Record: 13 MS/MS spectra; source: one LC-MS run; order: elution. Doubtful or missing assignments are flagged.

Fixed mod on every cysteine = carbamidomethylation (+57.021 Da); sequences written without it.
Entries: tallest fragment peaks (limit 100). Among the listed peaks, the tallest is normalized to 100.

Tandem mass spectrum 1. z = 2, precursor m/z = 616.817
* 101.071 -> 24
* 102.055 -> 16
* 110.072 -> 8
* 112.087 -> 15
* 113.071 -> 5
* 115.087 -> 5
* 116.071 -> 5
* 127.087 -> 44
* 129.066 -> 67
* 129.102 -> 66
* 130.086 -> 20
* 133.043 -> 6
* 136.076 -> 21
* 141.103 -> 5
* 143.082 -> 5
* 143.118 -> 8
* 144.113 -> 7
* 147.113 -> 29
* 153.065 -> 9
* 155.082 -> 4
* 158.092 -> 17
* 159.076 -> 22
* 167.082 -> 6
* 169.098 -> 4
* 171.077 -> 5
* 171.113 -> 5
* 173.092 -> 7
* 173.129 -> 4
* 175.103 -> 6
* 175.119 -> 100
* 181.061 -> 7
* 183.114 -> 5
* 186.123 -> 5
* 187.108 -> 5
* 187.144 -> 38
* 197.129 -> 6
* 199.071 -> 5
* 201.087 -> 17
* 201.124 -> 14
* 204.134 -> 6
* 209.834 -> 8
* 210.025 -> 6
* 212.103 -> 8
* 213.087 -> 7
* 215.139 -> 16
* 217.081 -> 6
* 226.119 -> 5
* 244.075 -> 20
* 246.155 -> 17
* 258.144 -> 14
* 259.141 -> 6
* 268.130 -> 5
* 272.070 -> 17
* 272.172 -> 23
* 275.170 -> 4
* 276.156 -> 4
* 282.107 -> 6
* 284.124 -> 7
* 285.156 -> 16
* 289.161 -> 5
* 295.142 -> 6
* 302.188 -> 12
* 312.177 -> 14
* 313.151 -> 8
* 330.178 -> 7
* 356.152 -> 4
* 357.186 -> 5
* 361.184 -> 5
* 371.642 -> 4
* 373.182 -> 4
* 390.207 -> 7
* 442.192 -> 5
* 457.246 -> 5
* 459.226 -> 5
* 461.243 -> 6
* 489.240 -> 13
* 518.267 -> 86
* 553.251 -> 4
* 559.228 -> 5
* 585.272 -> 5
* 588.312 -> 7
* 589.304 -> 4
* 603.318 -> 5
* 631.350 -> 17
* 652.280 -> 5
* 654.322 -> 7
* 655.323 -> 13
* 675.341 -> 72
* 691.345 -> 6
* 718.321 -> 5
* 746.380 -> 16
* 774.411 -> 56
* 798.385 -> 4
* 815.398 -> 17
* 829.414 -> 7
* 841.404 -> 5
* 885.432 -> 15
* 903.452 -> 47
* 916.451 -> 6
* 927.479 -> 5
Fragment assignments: nothing assigned
Suggested sequence: unknown

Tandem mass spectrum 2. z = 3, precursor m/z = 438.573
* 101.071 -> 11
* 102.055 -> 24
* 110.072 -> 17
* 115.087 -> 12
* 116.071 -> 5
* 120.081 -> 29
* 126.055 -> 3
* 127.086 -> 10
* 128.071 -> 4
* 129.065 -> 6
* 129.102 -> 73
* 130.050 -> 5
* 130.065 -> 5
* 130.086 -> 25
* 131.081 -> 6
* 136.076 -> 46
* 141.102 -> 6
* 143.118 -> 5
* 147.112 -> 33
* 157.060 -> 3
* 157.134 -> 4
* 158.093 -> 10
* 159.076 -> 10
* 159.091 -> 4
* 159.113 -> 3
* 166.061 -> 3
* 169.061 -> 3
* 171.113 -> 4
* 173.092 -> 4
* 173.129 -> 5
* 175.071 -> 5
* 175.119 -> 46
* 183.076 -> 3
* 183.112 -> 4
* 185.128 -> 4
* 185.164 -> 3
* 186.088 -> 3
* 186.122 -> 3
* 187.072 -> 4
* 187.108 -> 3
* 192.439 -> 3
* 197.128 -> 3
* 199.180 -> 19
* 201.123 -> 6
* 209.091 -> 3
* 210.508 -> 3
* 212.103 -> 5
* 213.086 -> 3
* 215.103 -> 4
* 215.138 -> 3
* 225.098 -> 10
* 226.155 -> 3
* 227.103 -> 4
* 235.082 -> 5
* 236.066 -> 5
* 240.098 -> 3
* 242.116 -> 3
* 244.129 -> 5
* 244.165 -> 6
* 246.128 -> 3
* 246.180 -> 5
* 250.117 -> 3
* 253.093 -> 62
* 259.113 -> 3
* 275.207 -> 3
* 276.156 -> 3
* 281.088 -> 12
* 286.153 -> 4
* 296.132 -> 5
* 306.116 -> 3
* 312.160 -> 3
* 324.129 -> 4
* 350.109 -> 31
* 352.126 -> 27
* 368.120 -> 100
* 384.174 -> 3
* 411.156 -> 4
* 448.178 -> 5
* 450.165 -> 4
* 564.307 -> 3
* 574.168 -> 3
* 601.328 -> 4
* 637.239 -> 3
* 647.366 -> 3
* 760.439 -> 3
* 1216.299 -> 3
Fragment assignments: nothing assigned
Suggested sequence: unidentified

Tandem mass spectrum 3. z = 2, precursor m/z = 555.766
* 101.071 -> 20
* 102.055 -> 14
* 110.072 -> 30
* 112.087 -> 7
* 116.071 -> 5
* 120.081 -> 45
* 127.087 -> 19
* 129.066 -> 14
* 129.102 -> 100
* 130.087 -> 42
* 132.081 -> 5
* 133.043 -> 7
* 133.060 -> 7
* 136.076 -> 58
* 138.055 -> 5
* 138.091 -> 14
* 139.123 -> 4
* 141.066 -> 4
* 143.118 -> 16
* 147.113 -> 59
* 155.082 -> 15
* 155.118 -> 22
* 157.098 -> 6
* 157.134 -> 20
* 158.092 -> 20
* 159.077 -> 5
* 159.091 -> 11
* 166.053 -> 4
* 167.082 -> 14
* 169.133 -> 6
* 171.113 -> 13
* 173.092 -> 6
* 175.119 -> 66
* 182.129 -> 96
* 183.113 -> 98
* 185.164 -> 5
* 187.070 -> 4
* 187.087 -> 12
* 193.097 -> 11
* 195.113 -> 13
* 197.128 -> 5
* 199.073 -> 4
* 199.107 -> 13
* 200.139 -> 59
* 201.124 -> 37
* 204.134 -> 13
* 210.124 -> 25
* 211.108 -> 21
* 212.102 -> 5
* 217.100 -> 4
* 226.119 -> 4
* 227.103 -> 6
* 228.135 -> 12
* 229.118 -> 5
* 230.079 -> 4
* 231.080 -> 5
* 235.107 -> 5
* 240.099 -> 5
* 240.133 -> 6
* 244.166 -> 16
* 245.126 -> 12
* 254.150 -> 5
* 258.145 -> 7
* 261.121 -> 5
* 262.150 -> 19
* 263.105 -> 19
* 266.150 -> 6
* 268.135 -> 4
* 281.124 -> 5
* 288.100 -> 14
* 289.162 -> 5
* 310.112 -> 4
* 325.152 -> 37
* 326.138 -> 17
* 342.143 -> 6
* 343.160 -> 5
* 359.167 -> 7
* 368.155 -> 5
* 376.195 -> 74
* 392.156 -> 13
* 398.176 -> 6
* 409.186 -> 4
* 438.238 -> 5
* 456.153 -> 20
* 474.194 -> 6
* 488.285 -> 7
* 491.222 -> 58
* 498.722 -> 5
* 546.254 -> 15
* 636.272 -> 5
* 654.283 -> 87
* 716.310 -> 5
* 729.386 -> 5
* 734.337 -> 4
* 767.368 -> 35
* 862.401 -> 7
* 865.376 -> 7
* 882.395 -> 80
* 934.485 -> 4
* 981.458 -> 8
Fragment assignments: nothing assigned
Suggested sequence: unidentified

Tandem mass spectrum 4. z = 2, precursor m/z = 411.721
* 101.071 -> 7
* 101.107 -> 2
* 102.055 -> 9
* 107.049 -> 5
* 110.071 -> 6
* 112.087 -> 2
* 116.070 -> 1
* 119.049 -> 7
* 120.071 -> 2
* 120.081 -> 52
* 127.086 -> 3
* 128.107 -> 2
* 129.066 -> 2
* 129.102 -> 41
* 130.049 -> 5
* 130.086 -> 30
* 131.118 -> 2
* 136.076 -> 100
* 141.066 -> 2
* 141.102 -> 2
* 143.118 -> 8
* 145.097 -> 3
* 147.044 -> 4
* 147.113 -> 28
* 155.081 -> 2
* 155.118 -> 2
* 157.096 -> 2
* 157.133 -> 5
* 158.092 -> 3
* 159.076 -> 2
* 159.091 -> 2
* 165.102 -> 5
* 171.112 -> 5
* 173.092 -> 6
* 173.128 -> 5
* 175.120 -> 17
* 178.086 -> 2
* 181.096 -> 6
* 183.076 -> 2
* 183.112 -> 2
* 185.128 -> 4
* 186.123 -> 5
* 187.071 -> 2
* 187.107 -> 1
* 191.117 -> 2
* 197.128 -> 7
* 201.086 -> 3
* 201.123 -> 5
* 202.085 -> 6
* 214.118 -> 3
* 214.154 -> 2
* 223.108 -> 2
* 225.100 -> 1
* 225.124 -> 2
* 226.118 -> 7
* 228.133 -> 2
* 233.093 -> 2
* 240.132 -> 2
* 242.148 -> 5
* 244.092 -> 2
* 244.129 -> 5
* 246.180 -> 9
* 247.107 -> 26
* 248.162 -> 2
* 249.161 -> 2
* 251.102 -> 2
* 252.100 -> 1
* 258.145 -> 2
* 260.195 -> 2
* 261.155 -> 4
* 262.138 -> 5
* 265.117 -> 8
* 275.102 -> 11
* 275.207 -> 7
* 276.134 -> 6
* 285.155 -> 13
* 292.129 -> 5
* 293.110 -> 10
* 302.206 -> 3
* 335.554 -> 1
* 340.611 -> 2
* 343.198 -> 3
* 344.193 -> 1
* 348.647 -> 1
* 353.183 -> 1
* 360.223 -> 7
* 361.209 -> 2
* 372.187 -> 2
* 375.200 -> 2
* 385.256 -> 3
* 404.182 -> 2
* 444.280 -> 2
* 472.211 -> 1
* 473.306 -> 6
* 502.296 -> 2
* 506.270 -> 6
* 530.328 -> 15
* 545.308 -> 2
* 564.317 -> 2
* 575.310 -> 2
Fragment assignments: Imm-K = 101.107, a1 = 102.055, y1-H2O = 129.102, y1-NH3 = 130.086, Imm-Y = 136.076, y1 = 147.113, y2 = 246.180, a2 = 265.117, b2-H2O = 275.102, internal-GLN = 285.155, b2 = 293.110, y3-NH3 = 343.198, y3 = 360.223, y4 = 473.306, y5 = 530.328
Suggested sequence: EYGLNVK
ID confidence: strong, 85%
Close rivals: none

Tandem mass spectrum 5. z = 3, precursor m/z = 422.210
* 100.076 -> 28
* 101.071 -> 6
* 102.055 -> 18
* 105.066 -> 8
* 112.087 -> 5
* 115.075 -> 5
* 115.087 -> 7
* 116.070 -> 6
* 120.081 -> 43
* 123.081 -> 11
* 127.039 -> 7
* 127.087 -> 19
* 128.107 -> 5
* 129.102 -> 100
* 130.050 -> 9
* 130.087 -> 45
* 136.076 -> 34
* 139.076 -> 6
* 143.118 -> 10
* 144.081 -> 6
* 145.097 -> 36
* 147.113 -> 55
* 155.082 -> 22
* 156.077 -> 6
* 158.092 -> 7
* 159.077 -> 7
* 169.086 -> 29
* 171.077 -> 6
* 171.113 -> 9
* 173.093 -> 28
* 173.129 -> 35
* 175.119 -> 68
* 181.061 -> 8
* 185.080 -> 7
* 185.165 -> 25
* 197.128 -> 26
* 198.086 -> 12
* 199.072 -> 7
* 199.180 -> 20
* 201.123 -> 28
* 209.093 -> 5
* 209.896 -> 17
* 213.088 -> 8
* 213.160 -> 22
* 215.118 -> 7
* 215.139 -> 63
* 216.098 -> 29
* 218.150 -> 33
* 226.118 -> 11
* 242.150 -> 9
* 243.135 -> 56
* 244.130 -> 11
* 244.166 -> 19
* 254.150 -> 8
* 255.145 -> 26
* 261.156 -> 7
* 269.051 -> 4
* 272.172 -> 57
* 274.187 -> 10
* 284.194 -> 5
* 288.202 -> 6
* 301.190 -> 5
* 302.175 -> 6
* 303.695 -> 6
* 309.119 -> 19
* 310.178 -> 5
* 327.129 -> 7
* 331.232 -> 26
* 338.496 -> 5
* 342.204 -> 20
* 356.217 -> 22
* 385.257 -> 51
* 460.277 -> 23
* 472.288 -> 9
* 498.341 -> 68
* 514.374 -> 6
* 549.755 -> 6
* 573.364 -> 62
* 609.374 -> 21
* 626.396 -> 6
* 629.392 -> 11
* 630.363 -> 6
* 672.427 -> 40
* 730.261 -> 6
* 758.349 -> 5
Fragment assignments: nothing assigned
Suggested sequence: unassigned

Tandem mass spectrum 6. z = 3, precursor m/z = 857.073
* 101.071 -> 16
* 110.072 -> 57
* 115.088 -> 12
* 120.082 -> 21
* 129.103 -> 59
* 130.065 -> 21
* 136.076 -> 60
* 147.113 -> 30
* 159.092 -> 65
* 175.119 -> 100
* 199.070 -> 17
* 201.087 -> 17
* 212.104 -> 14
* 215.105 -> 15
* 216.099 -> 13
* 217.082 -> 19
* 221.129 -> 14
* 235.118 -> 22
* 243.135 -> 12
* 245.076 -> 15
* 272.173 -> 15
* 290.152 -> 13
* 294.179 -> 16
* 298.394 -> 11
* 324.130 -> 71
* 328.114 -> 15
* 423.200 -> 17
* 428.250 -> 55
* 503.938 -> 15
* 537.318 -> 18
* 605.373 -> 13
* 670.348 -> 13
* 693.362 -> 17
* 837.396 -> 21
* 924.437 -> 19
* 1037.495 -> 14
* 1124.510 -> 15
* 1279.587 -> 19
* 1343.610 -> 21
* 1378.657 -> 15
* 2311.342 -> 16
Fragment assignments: nothing assigned
Suggested sequence: unidentified

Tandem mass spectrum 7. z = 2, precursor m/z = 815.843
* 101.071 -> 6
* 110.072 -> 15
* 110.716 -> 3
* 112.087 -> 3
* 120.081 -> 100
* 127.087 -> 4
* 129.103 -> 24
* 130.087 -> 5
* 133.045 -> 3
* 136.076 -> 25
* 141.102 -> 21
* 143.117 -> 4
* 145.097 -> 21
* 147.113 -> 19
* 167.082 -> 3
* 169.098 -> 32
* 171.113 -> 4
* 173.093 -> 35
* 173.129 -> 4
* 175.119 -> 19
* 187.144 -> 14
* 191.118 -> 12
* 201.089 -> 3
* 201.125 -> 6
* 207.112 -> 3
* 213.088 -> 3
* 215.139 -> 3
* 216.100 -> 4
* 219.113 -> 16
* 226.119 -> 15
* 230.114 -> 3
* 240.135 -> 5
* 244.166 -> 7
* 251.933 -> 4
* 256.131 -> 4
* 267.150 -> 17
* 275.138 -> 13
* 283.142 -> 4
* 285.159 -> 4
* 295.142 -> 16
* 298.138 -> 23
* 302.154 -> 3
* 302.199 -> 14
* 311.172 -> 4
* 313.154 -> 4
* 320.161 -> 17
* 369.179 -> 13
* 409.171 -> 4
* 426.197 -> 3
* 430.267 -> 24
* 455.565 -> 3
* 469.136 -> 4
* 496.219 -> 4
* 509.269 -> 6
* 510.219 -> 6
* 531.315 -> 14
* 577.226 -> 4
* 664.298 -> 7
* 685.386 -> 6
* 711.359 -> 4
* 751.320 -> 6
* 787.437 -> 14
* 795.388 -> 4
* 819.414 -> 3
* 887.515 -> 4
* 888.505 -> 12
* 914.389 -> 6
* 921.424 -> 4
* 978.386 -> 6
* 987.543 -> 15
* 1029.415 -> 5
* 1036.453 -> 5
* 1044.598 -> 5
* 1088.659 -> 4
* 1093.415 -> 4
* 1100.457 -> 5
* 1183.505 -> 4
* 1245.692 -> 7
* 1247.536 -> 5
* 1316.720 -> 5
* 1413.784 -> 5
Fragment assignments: Imm-F = 120.081, y1-H2O = 129.103, y1-NH3 = 130.087, Imm-Y = 136.076, a2 = 145.097, y1 = 147.113, b2 = 173.093, b3-H2O = 302.154, b3 = 320.161, y3 = 409.171, y4 = 510.219, y6-CH4SO = 664.298, y8-CH4SO = 914.389, y8 = 978.386, y9-CH4SO = 1029.415, y9 = 1093.415, y10-CH4SO = 1100.457
Suggested sequence: TAFFADYSAM(ox)TM(ox)DK
ID confidence: strong, 85%
Close rivals: none

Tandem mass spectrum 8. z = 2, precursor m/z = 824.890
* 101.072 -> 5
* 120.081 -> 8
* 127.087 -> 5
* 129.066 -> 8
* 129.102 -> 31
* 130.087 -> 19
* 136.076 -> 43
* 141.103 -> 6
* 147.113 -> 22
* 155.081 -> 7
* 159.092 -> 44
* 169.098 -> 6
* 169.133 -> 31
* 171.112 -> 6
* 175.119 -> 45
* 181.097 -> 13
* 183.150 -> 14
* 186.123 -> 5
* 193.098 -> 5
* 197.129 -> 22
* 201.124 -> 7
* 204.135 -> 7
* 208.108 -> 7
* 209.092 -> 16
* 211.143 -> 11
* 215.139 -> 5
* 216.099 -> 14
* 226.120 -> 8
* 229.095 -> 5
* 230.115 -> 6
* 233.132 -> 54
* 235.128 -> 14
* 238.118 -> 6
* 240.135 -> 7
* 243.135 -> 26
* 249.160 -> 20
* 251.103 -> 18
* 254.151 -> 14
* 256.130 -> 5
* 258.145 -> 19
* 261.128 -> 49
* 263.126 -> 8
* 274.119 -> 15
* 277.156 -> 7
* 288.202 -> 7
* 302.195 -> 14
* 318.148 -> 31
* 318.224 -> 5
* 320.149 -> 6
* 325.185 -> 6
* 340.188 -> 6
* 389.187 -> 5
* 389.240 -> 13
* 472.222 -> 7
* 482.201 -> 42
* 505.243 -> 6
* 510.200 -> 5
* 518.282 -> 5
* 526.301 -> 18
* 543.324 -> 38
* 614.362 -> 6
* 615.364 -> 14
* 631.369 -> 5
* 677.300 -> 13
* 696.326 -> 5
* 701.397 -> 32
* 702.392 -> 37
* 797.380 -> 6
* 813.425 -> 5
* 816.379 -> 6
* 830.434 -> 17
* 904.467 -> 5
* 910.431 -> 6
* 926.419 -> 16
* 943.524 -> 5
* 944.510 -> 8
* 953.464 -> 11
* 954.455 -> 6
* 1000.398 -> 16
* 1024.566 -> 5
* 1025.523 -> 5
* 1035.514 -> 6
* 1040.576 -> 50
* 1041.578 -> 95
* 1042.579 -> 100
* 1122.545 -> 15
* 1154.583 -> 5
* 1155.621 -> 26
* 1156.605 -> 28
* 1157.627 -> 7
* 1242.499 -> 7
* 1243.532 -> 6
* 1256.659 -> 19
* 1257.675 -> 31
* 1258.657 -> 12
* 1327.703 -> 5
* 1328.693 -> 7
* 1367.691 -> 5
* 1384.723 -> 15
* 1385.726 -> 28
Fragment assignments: a1 = 101.072, y1-H2O = 129.102, y1-NH3 = 130.087, y1 = 147.113, Imm-W = 159.092, b2-H2O = 208.108, b2-NH3 = 209.092, b2 = 226.120, y2-H2O = 258.145, y3 = 389.240, b4-NH3 = 510.200, y4 = 518.282, y5 = 631.369, precursor-NH3++ = 816.379, b9-H2O = 1000.398, y9 = 1035.514, y10 = 1122.545, b11-NH3 = 1243.532
Suggested sequence: QPDWSTTSDIELEK
ID confidence: strong, 90%
Close rivals: none

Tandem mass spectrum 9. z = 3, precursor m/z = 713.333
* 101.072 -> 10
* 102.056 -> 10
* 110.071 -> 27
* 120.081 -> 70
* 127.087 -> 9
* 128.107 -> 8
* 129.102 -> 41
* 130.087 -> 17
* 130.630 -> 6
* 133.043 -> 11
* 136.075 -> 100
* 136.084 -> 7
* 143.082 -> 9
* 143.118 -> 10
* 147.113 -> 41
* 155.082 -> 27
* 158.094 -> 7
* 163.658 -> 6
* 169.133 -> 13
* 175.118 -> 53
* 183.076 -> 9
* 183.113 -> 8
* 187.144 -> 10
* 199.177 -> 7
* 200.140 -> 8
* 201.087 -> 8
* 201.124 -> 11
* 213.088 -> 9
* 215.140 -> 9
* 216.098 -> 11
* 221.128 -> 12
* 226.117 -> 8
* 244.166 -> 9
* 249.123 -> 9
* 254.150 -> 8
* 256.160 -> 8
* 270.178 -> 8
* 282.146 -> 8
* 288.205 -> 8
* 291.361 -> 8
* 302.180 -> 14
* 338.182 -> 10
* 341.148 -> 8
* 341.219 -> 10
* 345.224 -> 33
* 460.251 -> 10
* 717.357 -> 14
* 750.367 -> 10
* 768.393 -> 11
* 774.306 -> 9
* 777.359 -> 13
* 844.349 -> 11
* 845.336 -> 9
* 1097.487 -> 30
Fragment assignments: nothing assigned
Suggested sequence: none found

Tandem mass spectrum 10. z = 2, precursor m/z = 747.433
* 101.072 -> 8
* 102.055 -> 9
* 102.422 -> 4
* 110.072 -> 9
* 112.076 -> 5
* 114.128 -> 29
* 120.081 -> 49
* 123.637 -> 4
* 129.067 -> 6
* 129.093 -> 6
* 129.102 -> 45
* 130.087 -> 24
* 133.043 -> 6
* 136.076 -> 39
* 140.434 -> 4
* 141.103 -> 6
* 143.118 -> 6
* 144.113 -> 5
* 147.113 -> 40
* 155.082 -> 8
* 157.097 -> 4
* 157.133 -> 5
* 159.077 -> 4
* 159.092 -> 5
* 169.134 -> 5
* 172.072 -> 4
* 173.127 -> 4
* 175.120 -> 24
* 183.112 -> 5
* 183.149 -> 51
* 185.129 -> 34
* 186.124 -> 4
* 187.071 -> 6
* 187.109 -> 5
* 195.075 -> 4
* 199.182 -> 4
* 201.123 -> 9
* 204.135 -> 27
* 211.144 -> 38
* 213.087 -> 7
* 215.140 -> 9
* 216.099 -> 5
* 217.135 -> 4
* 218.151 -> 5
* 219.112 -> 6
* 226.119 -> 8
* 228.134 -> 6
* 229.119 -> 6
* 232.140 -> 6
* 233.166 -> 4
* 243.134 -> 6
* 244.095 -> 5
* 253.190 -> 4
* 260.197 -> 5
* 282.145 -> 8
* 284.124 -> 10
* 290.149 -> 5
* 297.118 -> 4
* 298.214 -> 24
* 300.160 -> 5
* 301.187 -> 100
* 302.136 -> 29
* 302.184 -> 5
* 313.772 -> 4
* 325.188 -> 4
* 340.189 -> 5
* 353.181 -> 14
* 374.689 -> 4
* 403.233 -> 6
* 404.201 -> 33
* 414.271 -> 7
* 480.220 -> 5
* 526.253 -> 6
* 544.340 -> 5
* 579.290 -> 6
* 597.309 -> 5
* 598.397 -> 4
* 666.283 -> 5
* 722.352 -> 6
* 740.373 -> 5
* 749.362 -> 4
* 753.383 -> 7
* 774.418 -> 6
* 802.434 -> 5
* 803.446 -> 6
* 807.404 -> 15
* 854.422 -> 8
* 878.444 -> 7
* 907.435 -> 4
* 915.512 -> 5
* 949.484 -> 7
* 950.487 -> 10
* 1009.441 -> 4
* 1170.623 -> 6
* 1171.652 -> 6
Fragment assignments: Imm-E = 102.055, y1-H2O = 129.102, y1-NH3 = 130.087, y1 = 147.113, a2 = 183.149, y2-H2O = 186.124, y2-NH3 = 187.109, y2 = 204.135, b2 = 211.144, y3 = 301.187, internal-PIE = 340.189, y4 = 414.271, internal-PIEGE = 526.253, b7 = 753.383, b9-NH3 = 950.487
Suggested sequence: IPIEGENLTLLPGK
ID confidence: strong, 85%
Close rivals: none

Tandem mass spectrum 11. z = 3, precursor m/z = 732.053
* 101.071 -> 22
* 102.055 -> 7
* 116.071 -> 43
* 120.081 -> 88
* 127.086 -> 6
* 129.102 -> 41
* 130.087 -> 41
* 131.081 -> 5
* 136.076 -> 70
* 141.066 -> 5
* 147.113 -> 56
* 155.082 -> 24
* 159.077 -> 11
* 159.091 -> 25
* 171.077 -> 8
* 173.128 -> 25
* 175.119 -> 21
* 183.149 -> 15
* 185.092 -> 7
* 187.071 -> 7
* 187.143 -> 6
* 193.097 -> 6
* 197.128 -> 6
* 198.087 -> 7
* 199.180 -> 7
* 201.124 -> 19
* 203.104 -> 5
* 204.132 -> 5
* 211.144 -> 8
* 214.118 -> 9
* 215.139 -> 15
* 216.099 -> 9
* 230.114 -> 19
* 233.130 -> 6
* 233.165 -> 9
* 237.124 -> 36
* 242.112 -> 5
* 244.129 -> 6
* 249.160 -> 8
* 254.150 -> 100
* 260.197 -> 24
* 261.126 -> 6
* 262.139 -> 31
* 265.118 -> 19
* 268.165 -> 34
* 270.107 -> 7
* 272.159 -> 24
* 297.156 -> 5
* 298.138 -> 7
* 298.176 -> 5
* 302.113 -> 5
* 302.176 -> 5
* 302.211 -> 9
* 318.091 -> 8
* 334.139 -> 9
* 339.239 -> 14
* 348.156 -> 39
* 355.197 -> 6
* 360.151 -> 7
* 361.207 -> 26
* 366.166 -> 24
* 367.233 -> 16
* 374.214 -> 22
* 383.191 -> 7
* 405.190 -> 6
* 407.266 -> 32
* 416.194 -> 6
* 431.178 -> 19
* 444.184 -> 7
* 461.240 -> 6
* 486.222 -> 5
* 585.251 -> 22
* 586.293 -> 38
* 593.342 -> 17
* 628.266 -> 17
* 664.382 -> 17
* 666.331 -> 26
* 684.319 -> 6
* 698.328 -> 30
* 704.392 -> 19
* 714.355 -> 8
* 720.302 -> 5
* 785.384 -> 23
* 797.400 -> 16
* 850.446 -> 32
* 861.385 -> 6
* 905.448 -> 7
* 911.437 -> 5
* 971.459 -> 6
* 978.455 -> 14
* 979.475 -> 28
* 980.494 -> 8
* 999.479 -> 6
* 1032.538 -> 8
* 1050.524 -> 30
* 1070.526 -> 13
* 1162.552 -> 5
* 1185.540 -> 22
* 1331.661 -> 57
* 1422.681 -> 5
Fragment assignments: Imm-F = 120.081, y1-H2O = 129.102, y1-NH3 = 130.087, a2 = 131.081, Imm-Y = 136.076, b2-H2O = 141.066, y1 = 147.113, b2 = 159.077, y2-H2O = 244.129, b3-H2O = 254.150, y2 = 262.139, b3 = 272.159, internal-LPS = 298.176, internal-TTY-H2O = 348.156, internal-DPF = 360.151, y3 = 361.207, internal-TTY = 366.166, b4-H2O = 367.233, internal-DGRD = 444.184, internal-YLPS = 461.240, internal-PSDGRD = 628.266, y12++ = 666.331, y6 = 704.392, y13-NH3++ = 714.355, b15-H2O++ = 785.384, y16++ = 905.448, y9 = 1032.538, y12 = 1331.661
Suggested sequence: GTLLTTYLPSDGRDPFVVDK
ID confidence: strong, 90%
Close rivals: none

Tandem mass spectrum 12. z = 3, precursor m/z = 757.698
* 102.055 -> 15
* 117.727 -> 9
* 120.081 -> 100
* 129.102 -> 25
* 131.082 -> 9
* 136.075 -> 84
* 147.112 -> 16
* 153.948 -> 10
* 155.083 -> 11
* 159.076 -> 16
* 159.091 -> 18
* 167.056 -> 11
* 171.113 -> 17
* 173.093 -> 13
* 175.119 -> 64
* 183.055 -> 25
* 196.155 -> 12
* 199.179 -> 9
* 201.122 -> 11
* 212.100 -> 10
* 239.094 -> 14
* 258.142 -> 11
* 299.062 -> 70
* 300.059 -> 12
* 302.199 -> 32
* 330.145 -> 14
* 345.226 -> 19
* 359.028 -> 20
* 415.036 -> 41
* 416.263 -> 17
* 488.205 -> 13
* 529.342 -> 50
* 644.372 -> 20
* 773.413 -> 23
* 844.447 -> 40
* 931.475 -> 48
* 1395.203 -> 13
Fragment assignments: a1 = 102.055, Imm-F = 120.081, internal-AS-CO = 131.082, Imm-Y = 136.075, internal-AS = 159.076, internal-LG = 171.113, a2 = 173.093, y1 = 175.119, internal-SL = 201.122, internal-SLG = 258.142, b3-H2O = 330.145, y3 = 345.226, y4 = 416.263, b5-H2O = 488.205, y5 = 529.342, y6 = 644.372, y7 = 773.413, y8 = 844.447, y9 = 931.475
Suggested sequence: EAFASLYSLGDDASAEDLAAVR
ID confidence: strong, 90%
Close rivals: none

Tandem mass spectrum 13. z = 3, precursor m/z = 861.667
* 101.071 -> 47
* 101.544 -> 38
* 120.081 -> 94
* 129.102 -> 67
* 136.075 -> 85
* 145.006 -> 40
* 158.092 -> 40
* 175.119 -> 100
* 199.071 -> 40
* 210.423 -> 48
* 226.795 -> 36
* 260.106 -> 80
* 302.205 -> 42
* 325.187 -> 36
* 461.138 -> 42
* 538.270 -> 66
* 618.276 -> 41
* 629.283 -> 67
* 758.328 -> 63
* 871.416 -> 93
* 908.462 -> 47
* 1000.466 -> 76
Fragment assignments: nothing assigned
Suggested sequence: unknown

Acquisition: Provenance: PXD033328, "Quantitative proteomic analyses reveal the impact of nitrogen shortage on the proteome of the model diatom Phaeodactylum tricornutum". Taxon: Phaeodactylum tricornutum. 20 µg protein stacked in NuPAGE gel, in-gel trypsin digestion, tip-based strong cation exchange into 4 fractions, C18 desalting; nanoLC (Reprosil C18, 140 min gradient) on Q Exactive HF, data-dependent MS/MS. Sample conditions: strain: Pt1 CCMP2561; material: cells; time: 7 days. Proteins were proteolysed with trypsin. Which instrument and fragmentation? Q Exactive HF and HCD.